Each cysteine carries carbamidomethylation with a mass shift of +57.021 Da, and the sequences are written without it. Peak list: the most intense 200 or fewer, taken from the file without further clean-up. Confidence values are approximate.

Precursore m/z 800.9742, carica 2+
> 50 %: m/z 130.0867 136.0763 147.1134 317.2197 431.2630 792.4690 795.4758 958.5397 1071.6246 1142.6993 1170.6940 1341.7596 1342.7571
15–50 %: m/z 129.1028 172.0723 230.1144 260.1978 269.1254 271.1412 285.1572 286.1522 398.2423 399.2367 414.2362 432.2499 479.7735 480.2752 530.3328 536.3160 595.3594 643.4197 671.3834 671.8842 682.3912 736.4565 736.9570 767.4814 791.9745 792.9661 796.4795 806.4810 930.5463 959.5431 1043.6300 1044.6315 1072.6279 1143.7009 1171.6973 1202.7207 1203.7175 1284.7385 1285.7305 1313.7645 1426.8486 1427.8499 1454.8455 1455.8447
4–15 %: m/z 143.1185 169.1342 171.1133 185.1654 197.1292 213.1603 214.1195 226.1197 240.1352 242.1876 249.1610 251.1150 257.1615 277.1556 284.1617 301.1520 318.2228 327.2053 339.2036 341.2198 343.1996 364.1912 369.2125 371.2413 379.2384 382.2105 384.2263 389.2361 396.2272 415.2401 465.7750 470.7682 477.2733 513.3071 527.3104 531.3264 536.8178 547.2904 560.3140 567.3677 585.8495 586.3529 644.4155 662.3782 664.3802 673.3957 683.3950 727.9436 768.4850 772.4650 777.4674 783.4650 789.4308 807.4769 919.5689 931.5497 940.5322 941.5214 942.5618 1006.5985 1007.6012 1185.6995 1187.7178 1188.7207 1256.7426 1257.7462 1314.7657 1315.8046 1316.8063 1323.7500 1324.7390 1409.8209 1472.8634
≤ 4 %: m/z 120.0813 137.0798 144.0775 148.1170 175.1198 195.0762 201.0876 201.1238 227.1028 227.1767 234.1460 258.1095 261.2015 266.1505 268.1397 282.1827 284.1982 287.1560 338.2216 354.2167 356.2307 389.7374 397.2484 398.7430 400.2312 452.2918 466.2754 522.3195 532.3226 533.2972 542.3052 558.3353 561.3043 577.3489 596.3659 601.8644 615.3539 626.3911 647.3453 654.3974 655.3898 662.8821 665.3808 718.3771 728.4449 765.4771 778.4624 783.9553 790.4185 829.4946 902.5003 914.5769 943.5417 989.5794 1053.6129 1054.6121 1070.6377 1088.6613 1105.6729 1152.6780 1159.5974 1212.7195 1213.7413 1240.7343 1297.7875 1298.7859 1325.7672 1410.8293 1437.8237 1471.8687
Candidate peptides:
1) ERIPVSIYLVNGIK, 99%
Modified residues: none
Theoretical neutral mass: 1599.9348 Da
Intensity explained: 88%
Cleavages seen: 13 of 13
Protein match: RNA-binding protein Hfq (hfq, Q9KV11)
Species: Vibrio cholerae
Order not shown by the fragments: none
Annotated peaks:
129.1028	y1-H2O
130.0867	y1-NH3
136.0763	imm. Y
137.0798	imm. Y iso1
143.1185	int. GI-CO
144.0775	int. NG-CO
147.1134	y1
148.1170	y1 iso1
169.1342	int. PV-CO
171.1133	int. GI
172.0723	int. NG
185.1654	int. LV-CO
197.1292	int. PV
201.1238	int. SI
213.1603	int. LV
214.1195	int. VN
242.1876	y2-H2O
249.1610	int. IY-CO
260.1978	y2
261.2015	y2 iso1
266.1505	int. PVS-H2O
268.1397	b2-H2O
269.1254	b2-NH3
271.1412	int. VNG
277.1556	int. IY
284.1617	int. PVS
285.1572	int. NGI
286.1522	b2
287.1560	b2 iso1
317.2197	y3
318.2228	y3 iso1
327.2053	int. LVN
364.1912	int. SIY
371.2413	a3
382.2105	b3-NH3
384.2263	int. LVNG
389.2361	b7-H2O 2+
389.7374	b7-H2O 2+ iso1
397.2484	int. IPVS
398.2423	b7 2+
398.7430	b7 2+ iso1
399.2367	b3
414.2362	y4-NH3
415.2401	y4-NH3 iso1
431.2630	y4
470.7682	b8-H2O 2+
477.2733	int. SIYL
479.7735	b8 2+
480.2752	b8 2+ iso1
513.3071	y5-NH3
527.3104	b9-H2O 2+
530.3328	y5
536.3160	b9 2+
536.8178	b9 2+ iso1
560.3140	int. PVSIY
567.3677	a5
577.3489	b5-H2O
585.8495	b10 2+
586.3529	b10 2+ iso1
595.3594	b5
596.3659	b5 iso1
601.8644	y11 2+
626.3911	y6-NH3
643.4197	y6
654.3974	a6
662.3782	b12-H2O 2+
662.8821	b12-H2O 2+ iso1
664.3802	b6-H2O
665.3808	b6-H2O iso1
671.3834	b12 2+
671.8842	b12 2+ iso1
673.3957	int. PVSIYL
682.3912	b6
683.3950	b6 iso1
727.9436	y13-NH3 2+
728.4449	y13-NH3 2+ iso1
736.4565	y13 2+
736.9570	y13 2+ iso1
767.4814	a7
768.4850	a7 iso1
777.4674	b7-H2O
791.9745	precursor-H2O 2+
792.4690	precursor-NH3 2+
792.9661	precursor-NH3 2+ iso1
795.4758	b7
796.4795	b7 iso1
806.4810	y7
807.4769	y7 iso1
919.5689	y8
930.5463	a8
931.5497	a8 iso1
940.5322	b8-H2O
941.5214	b8-NH3
958.5397	b8
959.5431	b8 iso1
989.5794	y9-NH3
1006.5985	y9
1007.6012	y9 iso1
1043.6300	a9
1044.6315	a9 iso1
1053.6129	b9-H2O
1054.6121	b9-H2O iso1
1071.6246	b9
1072.6279	b9 iso1
1105.6729	y10
1142.6993	a10
1143.7009	a10 iso1
1152.6780	b10-H2O
1170.6940	b10
1171.6973	b10 iso1
1185.6995	y11-NH3
1202.7207	y11
1203.7175	y11 iso1
1256.7426	a11
1257.7462	a11 iso1
1284.7385	b11
1297.7875	y12-H2O
1298.7859	y12-H2O iso1
1313.7645	a12
1314.7657	a12 iso1
1315.8046	y12
1316.8063	y12 iso1
1323.7500	b12-H2O
1324.7390	b12-NH3
1341.7596	b12
1342.7571	b12 iso1
1426.8486	a13
1427.8499	a13 iso1
1437.8237	b13-NH3
1454.8455	b13
1455.8447	b13 iso1
Probable second peptide in the scan: TQLVEQIAANADISK, charge 2, m/z 800.93; its peaks: b2 230.1144, y2 234.1460, b3 343.1996, y5 533.2972, y7 718.3771, y9 902.5003, y11 1159.5974

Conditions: Derived from Vibrio cholerae O1 biovar El Tor str. N16961. Peptides were produced with trypsin as the protease. Spectra were acquired on Orbitrap Fusion Lumos.